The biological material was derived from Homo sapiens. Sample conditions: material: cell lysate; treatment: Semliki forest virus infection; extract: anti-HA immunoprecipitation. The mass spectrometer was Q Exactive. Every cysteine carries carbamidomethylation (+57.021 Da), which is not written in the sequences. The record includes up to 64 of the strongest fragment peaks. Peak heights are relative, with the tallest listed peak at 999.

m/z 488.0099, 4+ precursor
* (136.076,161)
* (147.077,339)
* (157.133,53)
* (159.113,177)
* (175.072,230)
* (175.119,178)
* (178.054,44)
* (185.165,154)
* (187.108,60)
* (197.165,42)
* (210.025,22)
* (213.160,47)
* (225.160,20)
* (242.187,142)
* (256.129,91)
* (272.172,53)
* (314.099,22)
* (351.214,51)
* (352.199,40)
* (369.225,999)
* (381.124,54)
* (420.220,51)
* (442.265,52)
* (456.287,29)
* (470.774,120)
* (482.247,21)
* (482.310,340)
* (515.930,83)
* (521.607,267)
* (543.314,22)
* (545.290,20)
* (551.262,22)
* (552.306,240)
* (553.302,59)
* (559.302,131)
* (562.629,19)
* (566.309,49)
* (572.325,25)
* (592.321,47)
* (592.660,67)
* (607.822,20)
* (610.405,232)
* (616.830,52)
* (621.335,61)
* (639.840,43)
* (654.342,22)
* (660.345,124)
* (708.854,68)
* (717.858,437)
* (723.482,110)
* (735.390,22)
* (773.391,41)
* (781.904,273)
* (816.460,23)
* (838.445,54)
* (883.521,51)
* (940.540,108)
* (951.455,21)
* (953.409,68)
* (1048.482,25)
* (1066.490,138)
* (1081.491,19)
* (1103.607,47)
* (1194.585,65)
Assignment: SSVLKDSEYGCLKIPPR - very high
Calculated monoisotopic mass: 1948.0088 Da
Source protein: Endoribonuclease Dicer (DICER1, Q9UPY3)
Position in protein: 1631-1647
Taxon: Homo sapiens
Observed mass: 1948.010 Da
Fragment assignments: immonium Y at 136.076; a2 at 147.077; SV-CO internal at 159.113; b2 at 175.072; y1 at 175.119; VL-CO internal at 185.165; SV internal at 187.108; VL internal at 213.160; LK internal at 242.187; b3-H2O at 256.129; y2 at 272.172; y3-H2O at 351.214; y3-NH3 at 352.199; y3 at 369.225; YGC internal at 381.124; y7 2+ at 442.265; VLKD internal at 456.287; y8 2+ at 470.774; y4 at 482.310; y13 3+ at 521.607; y9 2+ at 552.306; y14 3+ at 559.302; y10-H2O 2+ at 607.822; y5 at 610.405; y10 2+ at 616.830; y16 3+ at 621.335; y11 2+ at 660.345; y12-H2O 2+ at 708.854; y12 2+ at 717.858; y13-NH3 2+ at 773.391; y13 2+ at 781.904; y14 2+ at 838.445; y7 at 883.521; y8 at 940.540; y9 at 1103.607